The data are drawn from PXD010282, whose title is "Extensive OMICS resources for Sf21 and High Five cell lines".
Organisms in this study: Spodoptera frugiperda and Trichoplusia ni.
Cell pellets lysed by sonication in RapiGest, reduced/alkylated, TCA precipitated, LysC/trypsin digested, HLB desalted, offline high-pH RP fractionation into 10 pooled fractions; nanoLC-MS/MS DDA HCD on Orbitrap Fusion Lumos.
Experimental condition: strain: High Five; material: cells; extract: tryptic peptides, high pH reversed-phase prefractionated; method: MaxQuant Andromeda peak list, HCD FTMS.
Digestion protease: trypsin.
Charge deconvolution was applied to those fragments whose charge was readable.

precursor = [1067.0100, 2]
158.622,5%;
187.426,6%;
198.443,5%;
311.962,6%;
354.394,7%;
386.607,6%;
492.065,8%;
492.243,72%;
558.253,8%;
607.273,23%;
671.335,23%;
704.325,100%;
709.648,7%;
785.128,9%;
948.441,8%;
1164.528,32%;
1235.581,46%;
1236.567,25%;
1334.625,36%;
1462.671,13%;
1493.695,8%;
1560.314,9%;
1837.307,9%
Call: DVTGANIQVASEMLPN(+0.98)STER - fairly high
Mods: deamidation on N16
Molecular formula: C87H145N25O35S
Monoisotopic mass: 2132.0056 Da
Precursor mass error: -0.1 ppm
Share of listed intensity explained: 77%
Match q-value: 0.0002
Neutral mass: 2132.005 Da
Residues the ladder does not order: D1-N6, S11-E12, M13-L14, S17-R20
Peak annotations:
492.24: y4+
607.27: y5+
704.33: y6+
948.44: y8+
1164.53: y10+
1235.58: y11+
1334.63: y12+
1462.67: y13+
558.25: b6+
671.34: b7+